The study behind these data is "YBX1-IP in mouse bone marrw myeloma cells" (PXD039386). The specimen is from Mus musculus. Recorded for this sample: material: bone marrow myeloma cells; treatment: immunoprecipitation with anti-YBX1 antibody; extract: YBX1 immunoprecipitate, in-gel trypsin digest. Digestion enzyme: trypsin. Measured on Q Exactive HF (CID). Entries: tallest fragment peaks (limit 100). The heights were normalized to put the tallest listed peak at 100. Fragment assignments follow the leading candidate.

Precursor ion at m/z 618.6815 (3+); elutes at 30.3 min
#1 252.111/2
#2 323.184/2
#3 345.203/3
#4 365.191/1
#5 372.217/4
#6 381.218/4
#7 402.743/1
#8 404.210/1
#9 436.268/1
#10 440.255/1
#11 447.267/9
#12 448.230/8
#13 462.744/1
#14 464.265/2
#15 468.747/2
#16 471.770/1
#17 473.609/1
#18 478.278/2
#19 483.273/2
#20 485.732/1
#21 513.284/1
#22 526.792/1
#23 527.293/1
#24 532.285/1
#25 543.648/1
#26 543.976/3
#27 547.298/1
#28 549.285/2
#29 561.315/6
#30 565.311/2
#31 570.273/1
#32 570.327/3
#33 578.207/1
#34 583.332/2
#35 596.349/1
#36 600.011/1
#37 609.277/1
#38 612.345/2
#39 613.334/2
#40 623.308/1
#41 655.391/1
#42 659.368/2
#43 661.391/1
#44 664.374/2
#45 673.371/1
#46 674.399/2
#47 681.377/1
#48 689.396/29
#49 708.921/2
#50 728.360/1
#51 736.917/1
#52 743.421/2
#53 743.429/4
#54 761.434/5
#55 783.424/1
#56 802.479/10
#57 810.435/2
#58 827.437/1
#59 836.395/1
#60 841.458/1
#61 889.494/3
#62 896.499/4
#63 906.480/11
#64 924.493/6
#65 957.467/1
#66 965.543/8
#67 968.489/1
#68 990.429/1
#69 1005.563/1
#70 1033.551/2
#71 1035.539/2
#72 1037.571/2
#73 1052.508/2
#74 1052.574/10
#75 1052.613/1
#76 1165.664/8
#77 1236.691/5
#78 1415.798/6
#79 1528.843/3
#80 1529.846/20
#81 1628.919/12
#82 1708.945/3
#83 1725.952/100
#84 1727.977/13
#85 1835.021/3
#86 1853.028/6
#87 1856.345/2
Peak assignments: y3 +K(+57.02)SR 447.267 | y5 +LE 689.396 | y5 2+ 345.203 | y6 +L 802.479 | y7 +Y 965.543 | y7 2+ 483.273 | y8 +S 1052.574 | y8 2+ 526.792 | y9 +L 1165.664 | y11 +HI 1415.798 | y12 2+ +G 736.917 | y13 +G 1529.846 | y14 +V 1628.919 | y15 +P 1725.952 | b10 889.494 | b12 2+ +YL 583.332 | y8-NH3 1035.539 | y15-NH3 1708.945 | internal GGH 252.111 | internal GGHI 365.191 | internal PVGGH 448.230 | internal PVGGHI 561.315 | y8 2+ iso1 527.293
Suggested sequence: GAPVGGHILSYLLEK(+57.02)SR [fair]